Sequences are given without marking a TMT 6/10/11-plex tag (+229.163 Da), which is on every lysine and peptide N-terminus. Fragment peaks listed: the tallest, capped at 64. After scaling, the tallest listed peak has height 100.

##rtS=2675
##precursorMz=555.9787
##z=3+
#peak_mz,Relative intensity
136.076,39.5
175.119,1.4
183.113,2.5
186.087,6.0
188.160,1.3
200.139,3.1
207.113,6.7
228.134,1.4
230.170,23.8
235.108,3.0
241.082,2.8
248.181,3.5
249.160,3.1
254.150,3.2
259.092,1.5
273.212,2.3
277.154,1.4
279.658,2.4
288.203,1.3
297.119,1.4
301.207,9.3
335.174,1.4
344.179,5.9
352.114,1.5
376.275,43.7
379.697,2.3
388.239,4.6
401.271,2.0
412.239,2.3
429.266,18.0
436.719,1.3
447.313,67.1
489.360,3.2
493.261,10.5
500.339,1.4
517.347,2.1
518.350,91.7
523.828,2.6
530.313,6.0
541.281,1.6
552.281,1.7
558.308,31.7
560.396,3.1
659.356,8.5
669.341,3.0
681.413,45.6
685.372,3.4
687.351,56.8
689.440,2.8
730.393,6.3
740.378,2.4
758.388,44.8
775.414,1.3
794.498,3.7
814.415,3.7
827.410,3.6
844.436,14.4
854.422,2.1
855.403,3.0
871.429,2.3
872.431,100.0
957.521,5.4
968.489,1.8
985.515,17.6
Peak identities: 376.275: y1, 447.313: y2, 518.350: y3, 681.413: y4, 794.498: y5, 301.207: b1, 429.266: b2, 558.308: b3, 687.351: b4, 758.388: b5, 872.431: b6, 985.515: b7, 500.339: y3-H2O, 412.239: b2-NH3, 541.281: b3-NH3, 669.341: b4-H2O, 740.378: b5-H2O, 854.422: b6-H2O, 855.403: b6-NH3, 968.489: b7-NH3, 273.212: a1, 401.271: a2, 530.313: a3, 659.356: a4, 730.393: a5, 844.436: a6, 957.521: a7, 186.087: int AN, 200.139: int NL-CO, 207.113: int YA-CO, 228.134: int NL, 235.108: int YA, 241.082: int EE-H2O, 249.160: int LY-CO, 259.092: int EE, 277.154: int LY, 136.076: imm(Y), 230.170: tag ion
Interpretation: AQEEANLYAAK
Probability: 0.99
Elemental formula: C68[13C]8H122N16[15N]2O23
Error: +0.2 ppm
Intensity explained: 90%
Bonds covered: 10 of 10
Protein: Homeobox protein extradenticle (exd, P40427)
Position in protein: 303-313
Taxon: Drosophila melanogaster
Stretches of unproven order: none

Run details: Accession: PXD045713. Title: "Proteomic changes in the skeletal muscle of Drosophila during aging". Sample source (organism): Drosophila melanogaster. Experimental condition: run type: fraction series; strain: w1118; material: thorax (skeletal muscle), male; mixed conditions: age 1 week and 8 weeks; fraction: 8. Digestion of the proteins employed trypsin. Fragmentation: HCD; instrument: Orbitrap Fusion.